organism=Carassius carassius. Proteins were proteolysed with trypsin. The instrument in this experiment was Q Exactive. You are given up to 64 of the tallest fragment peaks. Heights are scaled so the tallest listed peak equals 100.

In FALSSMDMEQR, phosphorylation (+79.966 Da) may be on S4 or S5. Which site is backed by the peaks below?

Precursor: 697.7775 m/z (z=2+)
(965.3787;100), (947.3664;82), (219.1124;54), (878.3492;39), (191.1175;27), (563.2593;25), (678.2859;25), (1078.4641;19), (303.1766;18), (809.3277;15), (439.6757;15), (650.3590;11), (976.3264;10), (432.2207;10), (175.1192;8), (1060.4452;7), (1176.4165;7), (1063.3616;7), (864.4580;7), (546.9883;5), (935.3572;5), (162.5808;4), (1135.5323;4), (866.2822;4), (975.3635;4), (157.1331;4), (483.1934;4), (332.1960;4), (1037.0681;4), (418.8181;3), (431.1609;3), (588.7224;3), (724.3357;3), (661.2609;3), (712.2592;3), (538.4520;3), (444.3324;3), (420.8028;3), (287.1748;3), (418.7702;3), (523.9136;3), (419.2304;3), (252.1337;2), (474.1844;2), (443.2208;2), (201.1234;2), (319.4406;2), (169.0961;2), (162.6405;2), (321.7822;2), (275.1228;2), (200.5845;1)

The modification resides on S5; written in full, FALSS[Phospho]MDMEQR. Localization to S5 is in line with b4 at 419.2304 and y7 at 976.3264; localization to S4 is not.

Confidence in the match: 0.99
Ion assignments:
* 175.1192 = y1
* 191.1175 = a2
* 201.1234 = int. LS
* 219.1124 = b2
* 303.1766 = y2
* 332.1960 = b3
* 419.2304 = b4
* 432.2207 = y3
* 439.6757 = y7-H3PO4++
* 483.1934 = y8-H3PO4++
* 563.2593 = y4
* 588.7224 = y9++
* 661.2609 = y5-NH3
* 678.2859 = y5
* 809.3277 = y6
* 878.3492 = y7-H3PO4
* 965.3787 = y8-H3PO4
* 976.3264 = y7
* 1063.3616 = y8
* 1078.4641 = y9-H3PO4